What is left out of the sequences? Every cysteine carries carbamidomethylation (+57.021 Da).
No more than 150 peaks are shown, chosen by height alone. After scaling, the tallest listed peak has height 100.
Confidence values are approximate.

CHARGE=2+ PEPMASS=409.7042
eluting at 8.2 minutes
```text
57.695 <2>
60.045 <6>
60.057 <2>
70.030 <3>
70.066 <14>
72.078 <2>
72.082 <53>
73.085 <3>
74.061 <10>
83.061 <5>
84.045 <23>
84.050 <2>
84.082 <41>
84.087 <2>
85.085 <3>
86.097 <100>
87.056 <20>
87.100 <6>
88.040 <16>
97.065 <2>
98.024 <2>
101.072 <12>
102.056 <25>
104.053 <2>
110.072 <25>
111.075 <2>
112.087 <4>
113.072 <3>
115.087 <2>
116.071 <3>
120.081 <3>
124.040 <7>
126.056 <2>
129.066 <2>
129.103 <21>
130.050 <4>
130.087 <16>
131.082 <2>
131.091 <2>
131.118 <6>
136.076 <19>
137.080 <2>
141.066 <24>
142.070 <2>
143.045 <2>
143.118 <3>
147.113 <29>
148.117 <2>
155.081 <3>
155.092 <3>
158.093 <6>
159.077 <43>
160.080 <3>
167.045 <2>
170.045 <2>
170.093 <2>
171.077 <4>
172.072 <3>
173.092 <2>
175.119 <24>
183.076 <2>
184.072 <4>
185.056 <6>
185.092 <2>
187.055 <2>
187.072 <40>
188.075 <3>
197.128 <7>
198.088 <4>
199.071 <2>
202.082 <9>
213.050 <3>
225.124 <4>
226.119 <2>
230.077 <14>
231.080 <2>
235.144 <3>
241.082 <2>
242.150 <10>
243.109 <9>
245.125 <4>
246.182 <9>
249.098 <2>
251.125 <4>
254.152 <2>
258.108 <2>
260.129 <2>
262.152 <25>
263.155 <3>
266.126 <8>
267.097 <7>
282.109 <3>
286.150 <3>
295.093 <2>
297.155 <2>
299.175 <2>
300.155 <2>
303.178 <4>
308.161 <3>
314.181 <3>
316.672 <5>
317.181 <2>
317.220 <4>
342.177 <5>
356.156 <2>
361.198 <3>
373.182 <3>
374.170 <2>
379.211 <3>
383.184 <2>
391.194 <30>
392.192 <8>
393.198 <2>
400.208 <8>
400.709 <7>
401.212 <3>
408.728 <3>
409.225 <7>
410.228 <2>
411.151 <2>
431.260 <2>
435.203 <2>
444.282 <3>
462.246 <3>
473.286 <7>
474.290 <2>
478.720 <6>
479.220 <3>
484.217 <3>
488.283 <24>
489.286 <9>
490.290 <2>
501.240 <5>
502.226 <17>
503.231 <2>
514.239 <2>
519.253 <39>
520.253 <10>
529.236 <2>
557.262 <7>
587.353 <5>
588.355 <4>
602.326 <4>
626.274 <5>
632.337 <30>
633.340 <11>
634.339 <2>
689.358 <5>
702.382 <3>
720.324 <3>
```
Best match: GELQESR, probability 98%
Molecular formula: C32H55N11O14 | Theoretical neutral mass: 817.3930 Da | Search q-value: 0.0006 | Neutral mass: 817.394 Da | Order not fixed by the main ion series: G1-E2
Matched peaks:
175.12 y1 +R
262.15 y2 +S
391.19 y3 +E
519.25 y4 +Q
260.13 y4^2+
632.34 y5 +L
316.67 y5^2+
187.07 b2 +GE
300.16 b3 +L
557.26 b5 +QE
158.09 y1-NH3
245.13 y2-NH3
373.18 y3-H2O
374.17 y3-NH3
501.24 y4-H2O
502.23 y4-NH3
251.13 y4-H2O^2+
308.16 y5-NH3^2+
626.27 b6-H2O
159.08 a2
60.05 S immonium
84.05 E-H2O immonium
86.10 L/I immonium
101.07 Q immonium
102.06 E immonium
112.09 R-NH3 immonium
87.10 L/I immonium isotope
160.08 a2 isotope
188.08 b2 isotope
263.16 y2 isotope
503.23 y4-NH3 isotope
520.25 y4 isotope
633.34 y5 isotope
634.34 y5 2nd isotope
Likely also present: NDVGNAVK [z=2] - y1 147.11, b2 230.08, y2 246.18, y3 317.22, y4 431.26, y5 488.28, y6 587.35, y7 702.38

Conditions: Digestion: trypsin. The method of fragmentation was HCD.